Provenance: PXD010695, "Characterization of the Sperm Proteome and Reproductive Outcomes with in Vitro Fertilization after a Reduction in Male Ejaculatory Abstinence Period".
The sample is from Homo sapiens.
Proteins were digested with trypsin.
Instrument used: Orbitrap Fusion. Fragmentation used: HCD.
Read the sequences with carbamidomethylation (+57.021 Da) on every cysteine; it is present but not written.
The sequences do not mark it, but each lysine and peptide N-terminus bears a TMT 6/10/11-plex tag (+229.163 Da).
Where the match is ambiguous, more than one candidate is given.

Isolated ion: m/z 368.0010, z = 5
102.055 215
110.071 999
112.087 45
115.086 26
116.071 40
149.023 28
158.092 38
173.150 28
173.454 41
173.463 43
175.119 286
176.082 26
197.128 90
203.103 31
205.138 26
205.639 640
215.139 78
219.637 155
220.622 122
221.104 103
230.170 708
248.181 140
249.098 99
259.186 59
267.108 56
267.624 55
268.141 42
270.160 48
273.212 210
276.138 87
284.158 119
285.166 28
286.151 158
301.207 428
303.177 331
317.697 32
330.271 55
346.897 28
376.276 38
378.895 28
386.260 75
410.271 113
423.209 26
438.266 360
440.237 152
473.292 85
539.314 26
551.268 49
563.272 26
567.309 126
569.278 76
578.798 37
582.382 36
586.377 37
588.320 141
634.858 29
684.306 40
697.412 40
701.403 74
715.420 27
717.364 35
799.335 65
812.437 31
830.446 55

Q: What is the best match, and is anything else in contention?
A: AHELKDDEHQR
Match confidence: secure, 99%

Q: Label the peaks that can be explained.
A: {"Imm-E": 102.055, "Imm-H": 110.071, "Imm-R-NH3": 112.087, "y1-NH3": 158.092, "y1": 175.119, "b2^2": 219.637, "y3^2": 220.622, "cleaved tag": 230.170, "int. HE-H2O": 249.098, "int. HE": 267.108, "a1": 273.212, "y4-H2O^2": 276.138, "b3^2": 284.158, "y2-H2O": 285.166, "y2-NH3": 286.151, "b1": 301.207, "y2": 303.177, "a2": 410.271, "y3-NH3": 423.209, "b2": 438.266, "y3": 440.237, "int. KD": 473.292, "a3": 539.314, "y4-H2O": 551.268, "b3": 567.309, "y4": 569.278, "y7^2": 578.798, "int. LKD": 586.377, "int. KDD": 588.320, "y5": 684.306, "int. LKDD": 701.403, "int. ELKD": 715.420, "int. KDDE": 717.364, "y6": 799.335}

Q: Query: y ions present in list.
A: y1, y2, y3, y4, y5, y6 and y7.

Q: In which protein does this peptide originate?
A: AFG1-like ATPase (AFG1L, Q8WV93), residues 85 to 95.

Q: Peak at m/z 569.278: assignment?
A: m/z 569.278 corresponds to y4, i.e. the last 4 residues (EHQR), charge 1+.

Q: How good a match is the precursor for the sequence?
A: Expected m/z 368.0011; deviation -0.3 ppm.